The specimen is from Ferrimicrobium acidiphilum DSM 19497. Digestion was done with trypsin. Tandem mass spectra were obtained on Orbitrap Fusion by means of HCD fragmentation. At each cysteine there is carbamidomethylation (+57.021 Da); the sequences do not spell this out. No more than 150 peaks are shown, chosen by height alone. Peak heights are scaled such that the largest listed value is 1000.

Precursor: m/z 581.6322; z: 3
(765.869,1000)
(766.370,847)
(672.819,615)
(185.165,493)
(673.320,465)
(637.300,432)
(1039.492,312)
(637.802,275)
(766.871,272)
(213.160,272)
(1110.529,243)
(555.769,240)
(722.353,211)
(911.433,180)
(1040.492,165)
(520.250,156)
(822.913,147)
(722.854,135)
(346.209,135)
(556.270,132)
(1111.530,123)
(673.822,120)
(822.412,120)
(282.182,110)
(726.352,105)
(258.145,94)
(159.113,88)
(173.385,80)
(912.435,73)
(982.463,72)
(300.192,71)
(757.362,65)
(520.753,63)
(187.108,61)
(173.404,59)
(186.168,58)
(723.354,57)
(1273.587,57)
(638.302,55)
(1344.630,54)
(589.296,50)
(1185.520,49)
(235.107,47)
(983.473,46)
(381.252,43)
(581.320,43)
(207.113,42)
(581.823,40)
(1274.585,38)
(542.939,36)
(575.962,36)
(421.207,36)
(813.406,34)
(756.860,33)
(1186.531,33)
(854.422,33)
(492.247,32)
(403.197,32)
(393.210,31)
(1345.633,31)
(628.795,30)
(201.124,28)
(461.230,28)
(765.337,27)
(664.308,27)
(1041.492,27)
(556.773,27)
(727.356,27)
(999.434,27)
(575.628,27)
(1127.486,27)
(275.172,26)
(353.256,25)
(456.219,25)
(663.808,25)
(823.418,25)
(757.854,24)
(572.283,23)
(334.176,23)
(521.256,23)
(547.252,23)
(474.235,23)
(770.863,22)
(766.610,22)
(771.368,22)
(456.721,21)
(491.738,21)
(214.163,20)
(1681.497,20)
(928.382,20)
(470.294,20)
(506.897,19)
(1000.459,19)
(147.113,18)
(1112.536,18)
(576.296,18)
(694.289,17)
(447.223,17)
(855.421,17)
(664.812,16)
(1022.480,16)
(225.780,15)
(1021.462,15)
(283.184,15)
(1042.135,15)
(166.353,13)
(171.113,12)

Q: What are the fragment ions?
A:
| m/z | ion |
|---|---|
| 147.11 | y_1 |
| 275.17 | y_3 |
| 346.21 | y_4 |
| 589.30 | y_6 |
| 726.35 | y_7 |
| 911.43 | y_9 |
| 456.22 | y_9²⁺ |
| 982.46 | y_10 |
| 491.74 | y_10²⁺ |
| 1039.49 | y_11 |
| 520.25 | y_11²⁺ |
| 1110.53 | y_12 |
| 555.77 | y_12²⁺ |
| 1273.59 | y_13 |
| 637.30 | y_13²⁺ |
| 1344.63 | y_14 |
| 672.82 | y_14²⁺ |
| 722.35 | y_15²⁺ |
| 765.87 | y_16²⁺ |
| 822.41 | y_17²⁺ |
| 213.16 | b_2 |
| 300.19 | b_3 |
| 470.29 | b_5 |
| 201.12 | y_2-NH3 |
| 258.15 | y_3-NH3 |
| 547.25 | y_12-NH3²⁺ |
| 663.81 | y_14-H2O²⁺ |
| 664.31 | y_14-NH3²⁺ |
| 756.86 | y_16-H2O²⁺ |
| 757.36 | y_16-NH3²⁺ |
| 813.41 | y_17-H2O²⁺ |
| 282.18 | b_3-H2O |
| 381.25 | b_4-H2O |
| 185.17 | a_2 |
| 575.63 | precursor-H2O³⁺ |
| 575.96 | precursor-NH3³⁺ |
| 159.11 | internal SV-CO |
| 171.11 | internal VA |
| 187.11 | internal SV |
| 207.11 | internal AY-CO |
| 235.11 | internal AY |
| 334.18 | internal VAY |
| 421.21 | internal SVAY |
| 186.17 | a_2 isotope |
| 214.16 | b_2 isotope |
| 283.18 | b_3-H2O isotope |
| 456.72 | y_9²⁺ isotope |
| 520.75 | y_11²⁺ isotope |
| 521.26 | y_11²⁺ 2nd isotope |
| 556.27 | y_12²⁺ isotope |
| 556.77 | y_12²⁺ 2nd isotope |
| 576.30 | precursor-NH3³⁺ isotope |
| 637.80 | y_13²⁺ isotope |
| 638.30 | y_13²⁺ 2nd isotope |
| 664.81 | y_14-NH3²⁺ isotope |
| 673.32 | y_14²⁺ isotope |
| 673.82 | y_14²⁺ 2nd isotope |
| 722.85 | y_15²⁺ isotope |
| 723.35 | y_15²⁺ 2nd isotope |
| 727.36 | y_7 isotope |
| 766.37 | y_16²⁺ isotope |
| 766.87 | y_16²⁺ 2nd isotope |
| 822.91 | y_17²⁺ isotope |
| 823.42 | y_17²⁺ 2nd isotope |
| 912.44 | y_9 isotope |
| 983.47 | y_10 isotope |
| 1040.49 | y_11 isotope |
| 1041.49 | y_11 2nd isotope |
| 1111.53 | y_12 isotope |
| 1112.54 | y_12 2nd isotope |
| 1274.59 | y_13 isotope |
| 1345.63 | y_14 isotope |

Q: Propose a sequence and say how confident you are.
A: VLSVAYAGAGQHQDAGAK
Confidence in the match: 99%